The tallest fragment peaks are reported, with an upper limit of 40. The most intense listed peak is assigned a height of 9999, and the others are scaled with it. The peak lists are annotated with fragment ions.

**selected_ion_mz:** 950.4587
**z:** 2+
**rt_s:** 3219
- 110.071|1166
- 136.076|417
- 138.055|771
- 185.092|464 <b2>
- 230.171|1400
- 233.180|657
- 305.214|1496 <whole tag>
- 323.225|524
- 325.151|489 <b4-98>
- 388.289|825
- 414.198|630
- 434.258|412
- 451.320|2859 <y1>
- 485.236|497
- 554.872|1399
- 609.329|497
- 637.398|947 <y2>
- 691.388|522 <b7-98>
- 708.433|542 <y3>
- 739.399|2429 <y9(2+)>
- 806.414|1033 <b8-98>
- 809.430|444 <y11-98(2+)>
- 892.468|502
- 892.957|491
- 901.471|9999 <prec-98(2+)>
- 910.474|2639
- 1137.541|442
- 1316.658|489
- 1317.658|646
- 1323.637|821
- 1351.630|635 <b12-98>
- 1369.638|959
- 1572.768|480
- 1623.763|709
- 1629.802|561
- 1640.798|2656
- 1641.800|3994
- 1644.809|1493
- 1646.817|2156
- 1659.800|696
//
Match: [Acetyl]-AAAS[Phospho]PLRDC[Carbamidomethyl]QAWK[TMTpro] - very high, 99%
Monoisotopic mass: 1898.9035 Da
Mass error: -0.3 ppm
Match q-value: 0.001
Organism: Homo sapiens
Stretches of unproven order: A1-A2, A3-S4, P5-Q10

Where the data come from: Origin (species): Homo sapiens. Proteins were cut into peptides with trypsin. For these measurements the instrument was Orbitrap Exploris 480 and fragmentation was done by HCD.